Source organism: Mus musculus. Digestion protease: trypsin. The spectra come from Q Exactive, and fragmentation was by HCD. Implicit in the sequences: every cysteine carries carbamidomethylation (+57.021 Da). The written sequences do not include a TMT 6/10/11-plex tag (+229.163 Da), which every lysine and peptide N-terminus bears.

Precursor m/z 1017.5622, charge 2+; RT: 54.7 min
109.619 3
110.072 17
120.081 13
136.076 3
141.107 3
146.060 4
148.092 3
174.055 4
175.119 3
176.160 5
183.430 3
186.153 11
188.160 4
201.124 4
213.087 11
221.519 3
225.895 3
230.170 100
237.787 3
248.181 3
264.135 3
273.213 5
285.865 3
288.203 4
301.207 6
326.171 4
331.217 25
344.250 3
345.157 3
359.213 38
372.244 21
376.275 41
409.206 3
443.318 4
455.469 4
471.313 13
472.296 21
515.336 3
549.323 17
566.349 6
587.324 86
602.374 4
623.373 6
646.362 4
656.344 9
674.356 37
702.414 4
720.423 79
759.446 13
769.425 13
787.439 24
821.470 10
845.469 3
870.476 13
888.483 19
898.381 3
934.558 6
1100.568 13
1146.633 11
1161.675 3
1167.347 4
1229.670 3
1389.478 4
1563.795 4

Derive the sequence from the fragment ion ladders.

The neutral mass is 2033.110 Da for the 2+ precursor at m/z 1017.5622.

For the y series, read from the C-terminus and start from water plus a proton (19.018):
y1 376.275: +357.257 = K(+229.16)
y2 566.349: +190.074 = W(+3.99)
y3 623.373: +57.024 = G
y4 720.423: +97.050 = P
y5 821.470: +101.047 = T
y6 934.558: +113.088 = L/I
y8 1146.633: +212.075 = possibly D + P (order not shown)
What is left from the last y ion to MH+: 887.48 = an unread stretch

b ladder (N-terminus first), start = proton (1.007):
b1 359.213: +358.206 = E with the terminal +229.16
b2 472.296: +113.083 = L/I
b3 587.324: +115.028 = D
b4 674.356: +87.032 = S
b5 787.439: +113.083 = L/I
b6 888.483: +101.044 = T
b8 1100.568: +212.085 = possibly D + P (order not shown)

Partial sequence: ELDSLT<212.085>LTPGW(+3.99)K. Read L as L or I.

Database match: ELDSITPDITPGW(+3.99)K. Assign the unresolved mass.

212.085 Da is PD, whose residues add up to 212.080.
Whole peptide: calculated 2033.109 Da, measured 2033.110.

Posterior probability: 0.90
Ions assigned: 201.124 internal SI, 213.087 internal PD, 230.170 tag ion, 326.171 internal PDI, 331.217 a_1, 345.157 internal PGW(+3.99), 359.213 b_1, 376.275 y_1, 472.296 b_2, 549.323 y_2-17, 566.349 y_2, 587.324 b_3, 623.373 y_3, 646.362 a_4, 656.344 b_4-18, 674.356 b_4, 702.414 y_4-18, 720.423 y_4, 759.446 a_5, 769.425 b_5-18, 787.439 b_5, 821.470 y_5, 870.476 b_6-18, 888.483 b_6, 934.558 y_6, 1100.568 b_8, 1146.633 y_8, 1229.670 y_9-18